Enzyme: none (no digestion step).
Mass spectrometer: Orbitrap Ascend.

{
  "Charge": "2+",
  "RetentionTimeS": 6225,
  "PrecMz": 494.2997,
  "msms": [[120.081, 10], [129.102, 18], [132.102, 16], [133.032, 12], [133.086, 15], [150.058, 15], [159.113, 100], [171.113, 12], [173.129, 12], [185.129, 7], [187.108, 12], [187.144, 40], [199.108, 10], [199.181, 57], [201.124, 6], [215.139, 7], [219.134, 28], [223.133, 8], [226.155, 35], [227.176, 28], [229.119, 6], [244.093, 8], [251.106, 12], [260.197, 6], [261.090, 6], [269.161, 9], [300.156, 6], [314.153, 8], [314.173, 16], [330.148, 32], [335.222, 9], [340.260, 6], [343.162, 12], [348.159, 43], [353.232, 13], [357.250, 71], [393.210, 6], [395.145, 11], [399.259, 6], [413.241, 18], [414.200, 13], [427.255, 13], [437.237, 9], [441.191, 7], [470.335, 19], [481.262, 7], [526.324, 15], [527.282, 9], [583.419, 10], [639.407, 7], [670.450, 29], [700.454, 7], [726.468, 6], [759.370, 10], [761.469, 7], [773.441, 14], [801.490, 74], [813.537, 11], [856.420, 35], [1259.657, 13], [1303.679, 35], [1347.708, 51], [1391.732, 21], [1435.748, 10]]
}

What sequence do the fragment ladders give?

For precursor m/z 494.2997 and charge 2+: neutral mass 986.585 Da.

y series | from C-terminus | start H2O + H+ (19.018):
y1 132.102: +113.084 = L/I
y2 260.197: +128.095 = K
y3 357.250: +97.053 = P
y4 470.335: +113.085 = L/I
y5 583.419: +113.084 = L/I
y6 670.450: +87.031 = S
y7 801.490: +131.040 = M
From the last y ion to the intact peptide (MH+): 186.10 = a gap that could be S + V

Sequence with mass gaps: {186.10}MSLLPKL. Mass does not tell L from I, so L stands for either.

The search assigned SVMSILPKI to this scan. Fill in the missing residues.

186.10 Da is SV, whose residues add up to 186.100.
Whole peptide: calculated 986.583 Da, measured 986.585.

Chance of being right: 0.99
Ions assigned: 132.102 y1; 260.197 y2; 357.250 y3; 470.335 y4; 583.419 y5; 670.450 y6; 801.490 y7; 187.108 b2; 159.113 a2